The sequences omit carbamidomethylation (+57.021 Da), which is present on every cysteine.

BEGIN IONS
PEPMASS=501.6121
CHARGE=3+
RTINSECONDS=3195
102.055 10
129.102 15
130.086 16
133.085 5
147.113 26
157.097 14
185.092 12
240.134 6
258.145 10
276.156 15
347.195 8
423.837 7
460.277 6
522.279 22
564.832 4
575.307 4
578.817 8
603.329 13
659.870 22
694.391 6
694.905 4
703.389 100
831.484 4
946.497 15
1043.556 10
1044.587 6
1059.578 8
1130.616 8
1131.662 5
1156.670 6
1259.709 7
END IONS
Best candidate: PSIVRLFDDLAEK (confident)
Modified residues: none
Precursor error: +0.3 ppm
Intensity explained: 79%
Bonds covered: 8 of 12
Species: Homo sapiens
Order taken from the database: V4-D8
Fragment assignments: E immonium (102.055), y1-H2O (129.102), y1-NH3 (130.086), y1 (147.113), a2 (157.097), b2 (185.092), y2-H2O (258.145), y2 (276.156), y3 (347.195), y4 (460.277), b9^2 (522.279), y5 (575.307), b10^2 (578.817), y10^2 (603.329), y11^2 (659.870), y12-H2O^2 (694.391), y12^2 (703.389), b9 (1043.556)

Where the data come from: Sample source (organism): Homo sapiens. Proteins were proteolysed with trypsin. For these spectra the fragmentation method was HCD.